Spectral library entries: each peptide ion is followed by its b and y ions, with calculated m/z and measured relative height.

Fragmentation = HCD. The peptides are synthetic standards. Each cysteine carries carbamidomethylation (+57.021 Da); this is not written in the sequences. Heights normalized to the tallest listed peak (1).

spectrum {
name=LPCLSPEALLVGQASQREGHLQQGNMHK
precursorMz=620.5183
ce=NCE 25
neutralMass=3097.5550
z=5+
# m/e|I|label
147.113|0.051|y1
211.144|0.055|b2
284.172|0.027|y2
478.243|0.040|y8^2+
484.259|0.041|b4
550.602|0.029|y14^3+
571.291|0.095|b5
574.281|0.048|y15^3+
575.283|0.072|y10^2+
616.968|0.082|y16^3+
635.975|0.838|y17^3+
668.344|0.056|b6
668.998|1.000|y18^3+
706.692|0.536|y19^3+
714.335|0.036|y6
744.387|0.136|y20^3+
768.066|0.053|y21^3+
797.386|0.210|b7
825.400|0.072|y14^2+
838.436|0.027|b23^3+
842.394|0.077|y7
857.443|0.031|b24^3+
860.918|0.095|y15^2+
868.423|0.419|b8
953.458|0.098|y17^2+
955.478|0.033|y8
963.480|0.041|y26^3+
981.507|0.319|b9
1002.993|0.037|y18^2+
1094.591|0.053|b10
}

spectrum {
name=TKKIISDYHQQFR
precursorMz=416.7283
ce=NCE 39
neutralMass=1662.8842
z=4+
# m/e|I|label
175.119|0.490|y1
230.150|0.236|b2
236.168|0.021|b4^2+
292.710|0.008|b5^2+
322.187|0.289|y2
358.185|0.837|y5^2+
358.245|0.088|b3
393.740|0.016|b7^2+
439.717|0.261|y6^2+
450.246|0.447|y3
471.329|0.158|b4
497.230|0.103|y7^2+
540.747|0.229|y8^2+
578.305|1.000|y4
584.413|0.007|b5
597.289|0.045|y9^2+
653.831|0.008|y10^2+
715.363|0.367|y5
786.472|0.011|b7
878.427|0.128|y6
993.454|0.041|y7
1080.486|0.104|y8
1193.570|0.025|y9
}

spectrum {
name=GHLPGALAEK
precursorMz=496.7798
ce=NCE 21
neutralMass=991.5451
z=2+
# m/e|I|label
147.113|0.029|y1
195.088|0.609|b2
276.155|0.016|y2
308.172|0.937|b3
323.687|0.002|b7^2+
343.198|0.004|y7^2+
347.193|0.017|y3
359.206|0.006|b8^2+
399.740|0.009|y8^2+
405.224|0.005|b4
423.727|0.006|b9^2+
460.277|0.008|y4
462.246|0.002|b5
468.269|0.024|y9^2+
531.314|0.004|y5
533.283|0.007|b6
588.335|0.021|y6
646.367|0.012|b7
685.388|1.000|y7
717.404|0.017|b8
798.472|0.286|y8
846.447|0.024|b9
}

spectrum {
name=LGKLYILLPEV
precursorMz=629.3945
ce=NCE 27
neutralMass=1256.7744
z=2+
# m/e|I|label
118.086|0.027|y1
247.129|0.033|y2
299.208|0.019|b3
344.182|1.000|y3
412.292|0.044|b4
457.266|0.102|y4
570.350|0.015|y5
575.355|0.067|b5
688.439|0.159|b6
801.523|0.321|b7
914.607|0.565|b8
1140.703|0.036|b10
}